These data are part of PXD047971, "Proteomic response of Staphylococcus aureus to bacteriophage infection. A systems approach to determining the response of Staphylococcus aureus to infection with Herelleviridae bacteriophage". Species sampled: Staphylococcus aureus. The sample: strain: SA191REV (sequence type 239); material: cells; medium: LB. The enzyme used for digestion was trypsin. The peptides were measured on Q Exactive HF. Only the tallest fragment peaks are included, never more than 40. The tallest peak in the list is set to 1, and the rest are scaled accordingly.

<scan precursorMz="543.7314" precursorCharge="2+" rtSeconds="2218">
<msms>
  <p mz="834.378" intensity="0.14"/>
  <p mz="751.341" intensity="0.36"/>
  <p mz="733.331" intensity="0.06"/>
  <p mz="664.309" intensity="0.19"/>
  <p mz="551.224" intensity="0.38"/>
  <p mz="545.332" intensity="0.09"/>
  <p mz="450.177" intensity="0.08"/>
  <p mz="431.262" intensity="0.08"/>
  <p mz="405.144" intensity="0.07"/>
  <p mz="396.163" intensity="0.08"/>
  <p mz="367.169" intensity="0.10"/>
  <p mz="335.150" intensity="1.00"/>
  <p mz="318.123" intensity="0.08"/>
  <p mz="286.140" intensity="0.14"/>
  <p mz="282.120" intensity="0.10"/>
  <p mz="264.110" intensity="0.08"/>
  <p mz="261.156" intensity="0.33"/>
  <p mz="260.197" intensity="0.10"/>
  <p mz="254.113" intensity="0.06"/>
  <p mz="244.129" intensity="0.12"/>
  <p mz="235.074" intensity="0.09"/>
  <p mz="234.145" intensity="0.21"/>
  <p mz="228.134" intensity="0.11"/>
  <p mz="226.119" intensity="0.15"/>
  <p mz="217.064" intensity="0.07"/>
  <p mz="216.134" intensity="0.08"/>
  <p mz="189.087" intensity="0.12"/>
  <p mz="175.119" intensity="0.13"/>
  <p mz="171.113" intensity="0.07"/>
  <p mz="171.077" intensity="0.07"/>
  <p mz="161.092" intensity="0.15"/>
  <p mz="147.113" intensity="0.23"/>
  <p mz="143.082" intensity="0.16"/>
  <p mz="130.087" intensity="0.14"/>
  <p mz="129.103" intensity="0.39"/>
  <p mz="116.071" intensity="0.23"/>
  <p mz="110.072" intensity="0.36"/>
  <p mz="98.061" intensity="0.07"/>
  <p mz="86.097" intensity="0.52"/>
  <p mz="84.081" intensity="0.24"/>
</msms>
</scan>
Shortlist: {"STM[Oxidation]SITDC[Carbamidomethyl]R": 0.99}
Modified residues: oxidation on M3 and carbamidomethylation on C8; Precursor mass error: +0.1 ppm; Source protein: Ribonuclease pancreatic (RNASE1, P61823); Residues: 103-111; Species: Bos taurus; Precursor neutral mass: 1085.448 Da
Ion assignments:
ion	m/z
y2	335.150
imm L/I	86.097
y4	551.224
y6	751.341
y5	664.309
a2	161.092
y7-64	834.378
y1	175.119
b2	189.087
y6-18(2+)	367.169
int M[Oxidation]S	235.074
y3	450.177
y2-17	318.123
b4-18	405.144
int M[Oxidation]S-18	217.064
b2-18	171.077
y6-18	733.331